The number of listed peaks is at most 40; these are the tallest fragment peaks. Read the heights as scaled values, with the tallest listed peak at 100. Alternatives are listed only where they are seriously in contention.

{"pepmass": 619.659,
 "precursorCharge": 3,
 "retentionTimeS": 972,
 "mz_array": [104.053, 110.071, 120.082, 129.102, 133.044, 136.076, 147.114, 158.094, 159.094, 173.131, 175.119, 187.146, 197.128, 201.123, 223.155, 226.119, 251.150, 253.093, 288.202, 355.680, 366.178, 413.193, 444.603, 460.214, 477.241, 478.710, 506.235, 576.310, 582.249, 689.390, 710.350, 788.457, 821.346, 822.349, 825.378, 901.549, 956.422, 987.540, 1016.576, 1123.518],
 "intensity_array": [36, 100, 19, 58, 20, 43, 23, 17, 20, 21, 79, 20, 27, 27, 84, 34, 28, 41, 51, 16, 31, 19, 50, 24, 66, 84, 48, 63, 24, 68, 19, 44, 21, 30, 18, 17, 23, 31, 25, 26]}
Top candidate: MDKSEIHDIVLVGGSTR
ID confidence: probable, 90%
PTMs: none; Elemental formula: C78H133N23O27S; Intensity explained: 56%; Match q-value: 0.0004; Precursor neutral mass: 1855.955 Da; Stretches of unproven order: M1-H7, G13-T16
Peak labels: 104.053 M immonium, 110.071 H immonium, 158.094 y1-NH3, 175.119 y1, 223.155 internal-IH-CO, 251.150 internal-IH, 253.093 internal-HD, 366.178 internal-IHD, 460.214 y5-NH3, 477.241 y5, 478.710 b8²⁺, 576.310 y6, 689.390 y7, 788.457 y8, 901.549 y9, 956.422 b8, 1016.576 y10

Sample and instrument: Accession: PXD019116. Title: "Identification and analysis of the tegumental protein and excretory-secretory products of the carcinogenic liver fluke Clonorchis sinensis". The study covers Rattus norvegicus and Clonorchis sinensis. Proteins in urea lysis buffer were acetone precipitated, reduced, alkylated and trypsin digested, then desalted on Strata X SPE. NanoLC (EASY-nLC 1000, C18) coupled to an LTQ Orbitrap Elite, data-dependent top-20 HCD. The sample: time: adult stage. Proteolysis: trypsin. Acquisition instrument: LTQ Orbitrap Elite.